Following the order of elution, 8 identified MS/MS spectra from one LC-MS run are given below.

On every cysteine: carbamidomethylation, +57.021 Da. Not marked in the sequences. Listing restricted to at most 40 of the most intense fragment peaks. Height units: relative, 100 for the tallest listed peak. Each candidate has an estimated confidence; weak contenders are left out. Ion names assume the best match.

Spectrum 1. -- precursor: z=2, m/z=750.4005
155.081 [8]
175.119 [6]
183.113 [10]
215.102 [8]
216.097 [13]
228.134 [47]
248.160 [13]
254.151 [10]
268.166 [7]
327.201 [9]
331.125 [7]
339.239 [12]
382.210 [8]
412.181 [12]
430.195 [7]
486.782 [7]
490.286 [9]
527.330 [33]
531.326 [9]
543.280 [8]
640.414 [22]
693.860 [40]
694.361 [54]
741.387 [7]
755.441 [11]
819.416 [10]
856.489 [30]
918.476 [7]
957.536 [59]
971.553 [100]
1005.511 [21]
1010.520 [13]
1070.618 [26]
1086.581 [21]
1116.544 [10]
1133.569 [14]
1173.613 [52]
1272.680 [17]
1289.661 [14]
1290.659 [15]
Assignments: 694.361 y13^2+i, 693.860 y13^2, 1005.511 y9, 1290.659 y12+i, 1289.661 y12, 1133.569 y10, 1010.520 b10, 248.160 y2, 1116.544 y10-17, 819.416 y7, 254.151 int PGV, 490.286 y4, 382.210 int PGVQ, 268.166 b3, 918.476 y8
Putative peptide: LPGVQSVDVDLETK (very strong)
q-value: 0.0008
Protein match: Copper chaperone CopZ (copZ, A0A0D8FRY5)
Probably co-isolated: VDSQLTTDIPLAAR (2+), giving 175.119 y1, 215.102 b2, 430.195 b4, 527.330 y5, 543.280 b5, 640.414 y6, 755.441 y7, 856.489 y8, 957.536 y9, 1070.618 y10

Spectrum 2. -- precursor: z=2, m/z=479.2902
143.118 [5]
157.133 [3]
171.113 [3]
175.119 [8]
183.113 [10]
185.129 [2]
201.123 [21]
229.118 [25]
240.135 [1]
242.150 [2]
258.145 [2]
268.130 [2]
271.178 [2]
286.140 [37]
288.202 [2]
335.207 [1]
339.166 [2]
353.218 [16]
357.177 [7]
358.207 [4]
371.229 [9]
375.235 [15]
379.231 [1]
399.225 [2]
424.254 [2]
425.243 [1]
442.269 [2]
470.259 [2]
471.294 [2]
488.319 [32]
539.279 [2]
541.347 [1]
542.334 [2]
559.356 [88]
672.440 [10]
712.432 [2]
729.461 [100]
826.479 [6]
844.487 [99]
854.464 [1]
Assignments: 729.461 y7, 844.487 y8, 559.356 y5, 286.140 b3, 488.319 y4, 229.118 b2, 201.123 a2, 375.235 y3, 672.440 y6, 371.229 a4, 175.119 y1, 357.177 int DGLA, 826.479 y8-18, 143.118 int GL-28, 358.207 y3-17, 157.133 int LA-28, 171.113 int GL, 242.150 int GLA, 542.334 y5-17, 268.130 b3-18, 271.178 y2-17, 288.202 y2, 442.269 a5, 712.432 y7-17, 258.145 a3, 470.259 b5, 185.129 int LA, 471.294 y4-17, 399.225 b4, 541.347 y5-18
Putative peptide: IDGLALSLR (very strong)
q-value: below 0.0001
Protein match: DNA ligase (ligA, A0A0D8FYL9)

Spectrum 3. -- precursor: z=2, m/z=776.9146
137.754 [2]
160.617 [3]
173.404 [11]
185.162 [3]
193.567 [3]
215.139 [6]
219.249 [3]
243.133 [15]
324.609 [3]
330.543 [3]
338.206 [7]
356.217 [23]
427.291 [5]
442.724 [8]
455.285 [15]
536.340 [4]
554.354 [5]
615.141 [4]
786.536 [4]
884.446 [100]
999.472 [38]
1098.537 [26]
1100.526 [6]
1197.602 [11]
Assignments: 884.446 y8, 999.472 y9, 1098.537 y10, 356.217 b3, 455.285 b4, 243.133 b2, 1197.602 y11, 442.724 y8^2, 338.206 b3-18, 215.139 a2, 427.291 a4, 554.354 b5, 536.340 b5-18
Putative peptide: ELLVVDPPEGESLR (strong)
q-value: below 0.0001
Protein match: Octanoyltransferase LipM (lipM, A0A0D8FTP5)

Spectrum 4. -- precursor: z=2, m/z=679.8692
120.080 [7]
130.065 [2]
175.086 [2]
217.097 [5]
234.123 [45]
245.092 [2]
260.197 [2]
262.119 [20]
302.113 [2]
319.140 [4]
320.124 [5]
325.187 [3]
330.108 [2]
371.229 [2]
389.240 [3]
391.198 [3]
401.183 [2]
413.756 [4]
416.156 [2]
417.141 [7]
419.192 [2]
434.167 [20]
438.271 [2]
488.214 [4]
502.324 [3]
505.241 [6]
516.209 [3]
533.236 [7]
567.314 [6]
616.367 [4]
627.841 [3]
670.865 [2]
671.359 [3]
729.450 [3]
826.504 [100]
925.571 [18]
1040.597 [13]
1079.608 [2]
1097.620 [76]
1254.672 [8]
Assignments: 826.504 y7, 1097.620 y10, 234.123 a2, 434.167 b4, 262.119 b2, 925.571 y8, 1040.597 y9, 120.080 F immonium, 533.236 b5, 417.141 b4-17, 505.241 a5, 567.314 int PLNIE, 320.124 int FGD, 616.367 y5, 319.140 b3, 413.756 y7^2, 729.450 y6, 671.359 precursor-17^2, 389.240 y3, 516.209 b5-17, 502.324 y4, 325.187 int PLN, 1079.608 y10-18, 438.271 int PLNI, 260.197 y2, 419.192 int FGDV, 302.113 b3-17, 670.865 precursor-18^2, 371.229 y3-18, 245.092 b2-17, 416.156 b4-18
Putative peptide: NFGDVPLNIELK (very strong)
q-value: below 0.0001
Protein match: Inositol-3-phosphate synthase (ino1, A0A0D8FT57)

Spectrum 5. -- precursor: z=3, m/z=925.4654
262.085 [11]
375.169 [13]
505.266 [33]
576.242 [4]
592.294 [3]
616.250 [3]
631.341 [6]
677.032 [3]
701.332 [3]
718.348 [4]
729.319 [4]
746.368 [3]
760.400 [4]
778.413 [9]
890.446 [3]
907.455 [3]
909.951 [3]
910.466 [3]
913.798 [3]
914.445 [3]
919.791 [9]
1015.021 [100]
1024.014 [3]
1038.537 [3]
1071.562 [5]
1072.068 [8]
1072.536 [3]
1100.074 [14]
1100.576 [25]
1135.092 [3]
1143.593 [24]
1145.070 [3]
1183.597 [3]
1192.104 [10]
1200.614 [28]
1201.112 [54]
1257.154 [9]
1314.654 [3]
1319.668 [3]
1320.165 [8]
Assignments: 1015.021 y17^2, 1201.112 y21^2+i, 1200.614 y21^2, 1100.576 y19^2+i, 1143.593 y20^2, 1100.074 y19^2, 375.169 b3, 262.085 b2, 1192.104 y21-17^2, 1257.154 y22^2, 919.791 precursor-17^3, 1072.068 y18^2+i, 1071.562 y18^2, 729.319 b7-17, 576.242 b5, 909.951 y15^2
Putative peptide: M(+15.99)NLNSGIPLNELSSEIRPQDDLFR (strong)
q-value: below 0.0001
Protein match: Neutral endopeptidase (pepO, A0A0D8FS07)

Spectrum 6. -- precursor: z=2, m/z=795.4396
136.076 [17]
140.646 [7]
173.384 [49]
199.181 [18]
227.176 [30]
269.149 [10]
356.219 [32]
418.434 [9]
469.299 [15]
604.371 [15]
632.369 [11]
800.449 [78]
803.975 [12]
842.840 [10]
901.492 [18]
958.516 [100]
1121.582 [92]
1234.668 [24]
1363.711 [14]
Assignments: 958.516 y9, 1121.582 y10, 800.449 y7, 356.219 b3, 227.176 b2, 1234.668 y11, 199.181 a2, 901.492 y8, 136.076 Y immonium, 469.299 b4, 604.371 a5, 1363.711 y12, 632.369 b5
Putative peptide: LLELYGTPMANIVR (strong)
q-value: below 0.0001
Protein match: Acetylornithine aminotransferase (argD, A0A0D8FPV9)

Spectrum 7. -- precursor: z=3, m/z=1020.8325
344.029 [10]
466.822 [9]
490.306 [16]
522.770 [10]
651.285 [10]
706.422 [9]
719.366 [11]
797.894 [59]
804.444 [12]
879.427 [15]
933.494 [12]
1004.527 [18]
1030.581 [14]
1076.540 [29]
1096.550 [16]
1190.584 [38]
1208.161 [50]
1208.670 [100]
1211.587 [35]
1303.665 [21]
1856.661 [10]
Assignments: 797.894 b15^2, 1190.584 y11, 1211.587 b11, 1076.540 y10, 1303.665 y12, 490.306 y4, 1096.550 b10, 879.427 b16^2, 719.366 y6
Putative peptide: SGIAAHPYWIDPTNAYLNGSNVDNPVFK (strong)
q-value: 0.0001
Protein match: Uncharacterized protein (FEAC_02210, A0A0D8FY17)

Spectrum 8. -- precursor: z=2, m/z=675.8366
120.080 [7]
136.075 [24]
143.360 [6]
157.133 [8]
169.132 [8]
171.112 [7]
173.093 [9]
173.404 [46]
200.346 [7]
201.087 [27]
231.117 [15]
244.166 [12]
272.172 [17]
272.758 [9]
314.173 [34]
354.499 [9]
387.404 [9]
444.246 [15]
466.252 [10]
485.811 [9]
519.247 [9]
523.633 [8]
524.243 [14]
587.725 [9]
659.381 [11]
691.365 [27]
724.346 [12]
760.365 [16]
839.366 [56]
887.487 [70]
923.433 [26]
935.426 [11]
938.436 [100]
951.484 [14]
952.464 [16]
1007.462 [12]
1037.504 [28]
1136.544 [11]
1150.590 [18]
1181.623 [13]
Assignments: 938.436 y8, 839.366 y7, 314.173 b3, 1037.504 y9, 201.087 b2, 1150.590 y10, 272.172 y2, 724.346 y6, 466.252 y4, 173.093 a2
Putative peptide: AELVVDEEGHPR (very strong)
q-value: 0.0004
Protein match: NADH-quinone oxidoreductase subunit I (nqo9, A0A0D8FXH4)

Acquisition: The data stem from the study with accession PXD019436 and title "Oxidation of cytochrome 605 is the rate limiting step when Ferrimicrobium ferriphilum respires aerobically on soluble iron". The sample was taken from Ferrimicrobium acidiphilum DSM 19497. Conditions of this sample: strain: DSM 19497; material: cells. The digestion used trypsin. Instrument = Orbitrap Fusion; fragmentation = HCD.